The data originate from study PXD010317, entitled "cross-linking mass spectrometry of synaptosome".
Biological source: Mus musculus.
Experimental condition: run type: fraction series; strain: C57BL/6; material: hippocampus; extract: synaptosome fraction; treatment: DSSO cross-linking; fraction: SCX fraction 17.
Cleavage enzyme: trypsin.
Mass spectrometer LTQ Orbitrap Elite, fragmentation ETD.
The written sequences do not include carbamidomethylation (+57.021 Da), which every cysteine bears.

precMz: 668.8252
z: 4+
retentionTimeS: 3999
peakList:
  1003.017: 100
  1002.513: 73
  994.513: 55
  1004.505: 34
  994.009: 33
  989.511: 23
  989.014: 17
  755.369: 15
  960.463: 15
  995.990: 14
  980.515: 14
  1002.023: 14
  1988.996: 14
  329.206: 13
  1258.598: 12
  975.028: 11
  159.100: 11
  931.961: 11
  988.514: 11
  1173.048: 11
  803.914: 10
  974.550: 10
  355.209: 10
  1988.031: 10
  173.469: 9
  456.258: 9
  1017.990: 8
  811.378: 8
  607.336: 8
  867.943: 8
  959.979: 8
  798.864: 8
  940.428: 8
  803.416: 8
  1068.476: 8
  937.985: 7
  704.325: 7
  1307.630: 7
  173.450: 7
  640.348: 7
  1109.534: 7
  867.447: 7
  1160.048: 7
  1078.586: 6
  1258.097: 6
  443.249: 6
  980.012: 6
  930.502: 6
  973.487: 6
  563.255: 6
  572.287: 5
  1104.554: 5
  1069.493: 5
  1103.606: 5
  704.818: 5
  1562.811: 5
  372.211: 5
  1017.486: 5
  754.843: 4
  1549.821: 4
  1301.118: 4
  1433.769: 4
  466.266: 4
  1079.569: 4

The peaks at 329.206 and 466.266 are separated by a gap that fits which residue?
The residue matching the gap of 137.060 is histidine (H), residue mass 137.059.

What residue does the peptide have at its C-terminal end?
That is arginine (R).

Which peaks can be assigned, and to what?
{"755.369": "c(7)", "329.206": "z(3)", "1258.598": "c(24)++ iso1", "159.100": "z(1)", "931.961": "c(18)++", "1173.048": "c(22)++", "803.914": "c(16)++ iso1", "355.209": "c(3)", "456.258": "c(4)", "1017.990": "z(19)++ iso1", "811.378": "z(7)", "867.943": "c(17)++ iso1", "959.979": "z(18)++", "940.428": "z(8)", "803.416": "c(16)++", "1068.476": "z(9)", "704.325": "z(13)++", "640.348": "c(6)", "1109.534": "z(21)++", "867.447": "c(17)++", "1160.048": "z(22)++", "1078.586": "c(10)", "1258.097": "c(24)++", "563.255": "z(10)++", "1017.486": "z(19)++", "754.843": "z(14)++", "466.266": "z(4)"}

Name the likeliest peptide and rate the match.
ISHTSPDIPLSTQPGGQENCAHAVR [near certain, 99%]

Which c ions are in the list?
c3, c4, c6, c7, c10, c16, c17, c18, c22 and c24.

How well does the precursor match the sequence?
The mass error is -2.1 ppm, as the calculated m/z is 668.8266.

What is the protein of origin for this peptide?
Synaptotagmin-9 (Syt9, Q9R0N9), residues 129 to 153.

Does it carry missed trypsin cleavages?
No missed cleavages.